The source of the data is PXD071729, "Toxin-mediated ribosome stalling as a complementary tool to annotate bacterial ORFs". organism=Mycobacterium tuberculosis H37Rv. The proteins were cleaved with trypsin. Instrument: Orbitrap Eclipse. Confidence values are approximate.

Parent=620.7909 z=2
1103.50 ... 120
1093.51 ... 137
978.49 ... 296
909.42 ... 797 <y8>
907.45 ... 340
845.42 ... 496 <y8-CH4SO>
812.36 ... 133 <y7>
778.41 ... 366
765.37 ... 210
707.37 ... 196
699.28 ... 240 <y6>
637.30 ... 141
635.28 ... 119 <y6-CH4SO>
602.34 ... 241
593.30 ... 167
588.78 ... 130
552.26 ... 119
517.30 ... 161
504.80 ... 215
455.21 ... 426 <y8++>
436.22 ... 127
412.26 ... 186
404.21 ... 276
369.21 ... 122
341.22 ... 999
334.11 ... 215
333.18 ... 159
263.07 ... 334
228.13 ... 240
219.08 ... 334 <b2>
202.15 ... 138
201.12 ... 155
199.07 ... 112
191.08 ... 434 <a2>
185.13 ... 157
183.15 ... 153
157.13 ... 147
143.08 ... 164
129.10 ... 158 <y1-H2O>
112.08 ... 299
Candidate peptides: {"SMIPLGSC(+57.02)TM(+15.99)K": 0.90}
Mods: carbamidomethylation on C8 and oxidation on M10 | Error: +0.9 ppm | Matched intensity: 31% | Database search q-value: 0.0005 | Protein's organism: Mycobacterium tuberculosis | Observed mass: 1239.567 Da | Residues whose order the peaks leave open: S1-M2, G6-K11